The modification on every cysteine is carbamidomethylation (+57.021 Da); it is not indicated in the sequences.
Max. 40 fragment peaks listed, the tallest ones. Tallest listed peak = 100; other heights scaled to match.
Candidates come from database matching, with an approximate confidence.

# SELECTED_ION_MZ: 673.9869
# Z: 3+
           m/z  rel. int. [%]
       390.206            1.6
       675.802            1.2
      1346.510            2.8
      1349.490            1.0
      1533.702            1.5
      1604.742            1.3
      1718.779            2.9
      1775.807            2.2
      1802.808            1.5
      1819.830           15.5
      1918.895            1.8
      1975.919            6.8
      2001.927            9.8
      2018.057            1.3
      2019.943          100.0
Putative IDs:
* TVTNAVVTVPAYFNDSQR with a calcium ion in place of two protons (+37.947 Da); the site is not settled	tentative
Fragment assignments: 390.206 (y3+) | 1533.702 (y13+) | 1604.742 (y14+) | 1718.779 (y15+) | 1802.808 (y16-NH3+) | 1819.830 (y16+) | 1918.895 (y17+) | 2019.943 (p+)

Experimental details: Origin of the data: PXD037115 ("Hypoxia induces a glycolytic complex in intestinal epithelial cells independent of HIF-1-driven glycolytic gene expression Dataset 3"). Taxonomy: Homo sapiens. The study asks how hypoxia promotes glycolysis beyond HIF-1-driven transcription of glycolytic enzymes. Rate-limiting glycolytic enzymes were immunoprecipitated from Caco-2 intestinal epithelial cells kept in normoxia or hypoxia (1% O2), and their interactomes were analysed by mass spectrometry. Sample conditions: strain: Caco-2; material: cells. Digestion was done with trypsin. MS/MS acquired on Q Exactive. These are deconvoluted peaks, so an ion of higher charge, the precursor included, can appear at its 1+ m/z.